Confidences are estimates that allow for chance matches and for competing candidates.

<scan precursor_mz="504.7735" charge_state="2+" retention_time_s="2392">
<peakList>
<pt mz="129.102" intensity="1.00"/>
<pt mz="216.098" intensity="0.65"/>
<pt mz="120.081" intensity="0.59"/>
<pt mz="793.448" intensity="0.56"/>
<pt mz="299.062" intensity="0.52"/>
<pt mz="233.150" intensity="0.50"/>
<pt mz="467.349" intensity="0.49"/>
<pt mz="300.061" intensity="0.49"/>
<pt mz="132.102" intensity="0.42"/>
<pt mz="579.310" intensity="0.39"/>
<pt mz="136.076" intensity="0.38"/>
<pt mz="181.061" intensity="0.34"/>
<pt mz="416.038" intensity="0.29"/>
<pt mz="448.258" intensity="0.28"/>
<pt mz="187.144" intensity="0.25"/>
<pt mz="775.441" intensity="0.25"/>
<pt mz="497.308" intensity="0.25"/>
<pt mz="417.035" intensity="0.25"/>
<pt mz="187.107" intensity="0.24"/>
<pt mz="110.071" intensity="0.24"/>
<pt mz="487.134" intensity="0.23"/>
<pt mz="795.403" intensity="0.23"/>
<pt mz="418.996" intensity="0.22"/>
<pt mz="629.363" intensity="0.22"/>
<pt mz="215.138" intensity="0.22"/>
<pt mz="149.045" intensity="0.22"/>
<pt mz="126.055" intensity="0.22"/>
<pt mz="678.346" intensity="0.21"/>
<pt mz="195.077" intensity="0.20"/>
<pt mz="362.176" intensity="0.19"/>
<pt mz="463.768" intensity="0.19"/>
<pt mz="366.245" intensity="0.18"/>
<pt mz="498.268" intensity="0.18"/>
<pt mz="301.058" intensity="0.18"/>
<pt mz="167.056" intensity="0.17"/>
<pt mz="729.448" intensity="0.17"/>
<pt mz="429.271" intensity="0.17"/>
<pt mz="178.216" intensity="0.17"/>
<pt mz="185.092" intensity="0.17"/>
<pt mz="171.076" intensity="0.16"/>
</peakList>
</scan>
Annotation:
  132.102 y1
  215.138 y2-18
  216.098 b2
  233.150 y2
  362.176 y3-18
  429.271 y4-64
  498.268 b5-18
  629.363 b6
  729.448 y7-64
  775.441 y7-18
  793.448 y7
Peptide call: SQTKAIM(ox)TL - very high
Modifications: oxidation on M7
Precursor error: +0.3 ppm
Explained intensity: 29%
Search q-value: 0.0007
Source protein: N-acetylneuraminate lyase (NPL, Q9BXD5)
Protein positions: 264-272
Species: Homo sapiens
Measured neutral mass: 1007.532 Da
Residues whose order the peaks leave open: S1-Q2, T3-I6

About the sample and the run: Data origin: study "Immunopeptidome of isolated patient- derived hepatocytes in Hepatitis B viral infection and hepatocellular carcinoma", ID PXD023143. Sample source (organism): Homo sapiens. Digestion protocol: none (no protease). Spectra were recorded on Orbitrap Fusion Lumos using HCD fragmentation.